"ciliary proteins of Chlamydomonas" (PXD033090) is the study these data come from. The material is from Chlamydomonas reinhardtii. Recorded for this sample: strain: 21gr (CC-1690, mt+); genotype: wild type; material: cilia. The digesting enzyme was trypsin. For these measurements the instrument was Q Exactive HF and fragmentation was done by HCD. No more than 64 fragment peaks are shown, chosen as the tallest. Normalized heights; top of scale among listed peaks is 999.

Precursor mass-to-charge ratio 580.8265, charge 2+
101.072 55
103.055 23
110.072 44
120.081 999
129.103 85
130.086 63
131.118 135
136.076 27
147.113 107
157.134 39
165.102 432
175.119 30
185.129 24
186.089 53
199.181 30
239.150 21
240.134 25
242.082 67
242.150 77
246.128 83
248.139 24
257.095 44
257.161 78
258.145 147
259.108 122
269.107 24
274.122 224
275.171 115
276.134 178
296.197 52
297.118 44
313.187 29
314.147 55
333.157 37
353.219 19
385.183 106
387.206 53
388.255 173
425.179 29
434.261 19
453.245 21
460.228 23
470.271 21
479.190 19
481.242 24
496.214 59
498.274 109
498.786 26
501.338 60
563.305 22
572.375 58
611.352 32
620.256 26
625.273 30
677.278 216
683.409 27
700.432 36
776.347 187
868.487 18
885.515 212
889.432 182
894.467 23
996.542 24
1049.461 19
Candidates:
* FQGQQAIIQK (0.99)
Elemental formula: C52H85N15O15
Calculated monoisotopic mass: 1159.6350 Da
Precursor mass error: +3.0 ppm
Backbone bonds with an ion: 8 of 9
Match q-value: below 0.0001
Source protein: Uncharacterized protein (CHLRE_07g316000v5, A8I6D1)
Location: 43-52
Neutral mass: 1159.638 Da
Peaks accounted for: imm(F) 120.081; y8 885.515; b2 276.134; y3 388.255; y2-NH3 258.145; b2-NH3 259.108; y2 275.171; y1 147.113; GQQA internal 385.183; y1-H2O 129.103; y2-H2O 257.161; IQ internal 242.150; y1-NH3 130.086; y4 501.338; y5 572.375; imm(Q) 101.072; QGQ internal 314.147; QG internal 186.089; AI-CO internal 157.134; b3 333.157; y6 700.432; QAI internal 313.187; y6-NH3 683.409; a2 248.139; AI internal 185.129; y8-NH3 868.487